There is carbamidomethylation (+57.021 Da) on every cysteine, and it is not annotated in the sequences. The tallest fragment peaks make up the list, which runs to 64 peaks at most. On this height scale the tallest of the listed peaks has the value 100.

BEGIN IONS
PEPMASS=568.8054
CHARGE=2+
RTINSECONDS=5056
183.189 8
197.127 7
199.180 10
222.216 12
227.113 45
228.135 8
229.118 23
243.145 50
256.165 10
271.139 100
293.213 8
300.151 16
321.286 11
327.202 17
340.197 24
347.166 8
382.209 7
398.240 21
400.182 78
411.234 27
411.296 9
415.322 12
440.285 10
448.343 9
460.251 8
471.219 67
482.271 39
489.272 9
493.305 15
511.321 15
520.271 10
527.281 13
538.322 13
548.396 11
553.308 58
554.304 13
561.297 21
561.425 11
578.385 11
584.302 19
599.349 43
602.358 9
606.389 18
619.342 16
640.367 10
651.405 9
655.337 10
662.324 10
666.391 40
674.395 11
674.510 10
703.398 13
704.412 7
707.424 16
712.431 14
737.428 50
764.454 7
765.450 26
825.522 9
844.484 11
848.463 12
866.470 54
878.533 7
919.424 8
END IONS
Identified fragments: 227.113: y2+ +AH | 340.197: y3+ +L | 411.234: y4+ +A | 482.271: y5+ +A | 553.308: y6+ +A | 666.391: y7+ +L | 737.428: y8+ +A | 866.470: y9+ +E | 271.139: b3+ +(carb)-GAV | 400.182: b4+ +E | 471.219: b5+ +A | 584.302: b6+ +L | 655.337: b7+ +A | 848.463: y9-H2O+ | 243.145: a3+ | 229.118: internal-VE | 256.165: internal-ALA | 327.202: internal-ALAA
Call: (carb)-GAVEALAAALAH (very strong, 99%)
PTMs: carbamylation on the N-terminus | Precursor error: -2.0 ppm | Share of listed intensity explained: 56% | Backbone bonds with an ion: 8 of 11 | Measured neutral mass: 1135.596 Da | Order not fixed by the main ion series: G1-V3, A11-H12

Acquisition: This sample is of Homo sapiens origin. Sample details: strain: BT-474; material: cultured breast cancer cells; extract: full proteome, hydrophilic strong anion exchange fractionation; fraction: 10. Note that fragmentation was by HCD.